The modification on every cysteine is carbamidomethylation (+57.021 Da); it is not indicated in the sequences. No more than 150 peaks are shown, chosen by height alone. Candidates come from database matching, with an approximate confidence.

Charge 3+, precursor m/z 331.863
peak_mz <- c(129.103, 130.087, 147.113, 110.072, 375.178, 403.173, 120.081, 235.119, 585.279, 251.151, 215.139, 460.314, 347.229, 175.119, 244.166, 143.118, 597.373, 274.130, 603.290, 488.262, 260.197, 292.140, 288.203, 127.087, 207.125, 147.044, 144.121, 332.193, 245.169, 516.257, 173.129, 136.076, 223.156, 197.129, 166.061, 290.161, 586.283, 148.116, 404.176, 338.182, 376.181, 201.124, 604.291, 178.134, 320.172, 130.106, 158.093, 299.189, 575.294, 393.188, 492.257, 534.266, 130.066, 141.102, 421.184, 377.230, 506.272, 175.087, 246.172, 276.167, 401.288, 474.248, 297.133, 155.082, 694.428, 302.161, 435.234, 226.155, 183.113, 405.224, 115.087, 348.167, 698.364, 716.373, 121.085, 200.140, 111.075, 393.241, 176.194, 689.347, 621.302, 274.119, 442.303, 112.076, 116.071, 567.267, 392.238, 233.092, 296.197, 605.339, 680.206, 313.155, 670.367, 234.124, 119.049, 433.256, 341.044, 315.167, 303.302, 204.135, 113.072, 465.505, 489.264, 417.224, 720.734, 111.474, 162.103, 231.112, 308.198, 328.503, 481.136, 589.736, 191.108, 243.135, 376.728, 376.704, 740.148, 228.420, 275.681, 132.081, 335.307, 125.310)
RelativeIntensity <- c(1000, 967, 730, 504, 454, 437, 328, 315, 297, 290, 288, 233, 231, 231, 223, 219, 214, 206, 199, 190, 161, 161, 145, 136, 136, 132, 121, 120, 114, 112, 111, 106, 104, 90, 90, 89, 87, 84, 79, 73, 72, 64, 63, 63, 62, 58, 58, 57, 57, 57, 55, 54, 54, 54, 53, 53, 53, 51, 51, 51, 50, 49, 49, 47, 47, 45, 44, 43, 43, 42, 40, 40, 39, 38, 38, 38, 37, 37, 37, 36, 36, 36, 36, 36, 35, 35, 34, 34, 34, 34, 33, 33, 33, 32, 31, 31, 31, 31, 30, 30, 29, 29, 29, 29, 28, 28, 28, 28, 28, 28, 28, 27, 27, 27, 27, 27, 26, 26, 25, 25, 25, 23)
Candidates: {"LEGPHLSLK": "very high"}
Modified residues: none | Calculated monoisotopic mass: 992.5655 Da | Share of listed intensity explained: 41%
Peak assignments: y1-H2O (129.10), y1-NH3 (130.09), y1 (147.11), Imm-H (110.07), a2 (215.14), y4 (460.31), y3 (347.23), y5 (597.37), y2 (260.20), internal GPH (292.14), b5-H2O (516.26), y1+i (148.12), internal HLS (338.18), internal HLS-H2O (320.17), y1-H2O+i (130.11), y5^2 (299.19), b5 (534.27), internal EGPH (421.18), a5 (506.27), y6 (694.43), internal PHLS (435.23), internal GPHL (405.22), b7-H2O (716.37), Imm-H+i (111.08), y4-H2O (442.30), b2 (243.14)

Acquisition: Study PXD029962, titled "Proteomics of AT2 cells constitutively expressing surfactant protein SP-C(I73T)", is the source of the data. The analysed material came from Mus musculus. Digestion was done with trypsin. Acquisition details: instrument Q Exactive HF, fragmentation HCD.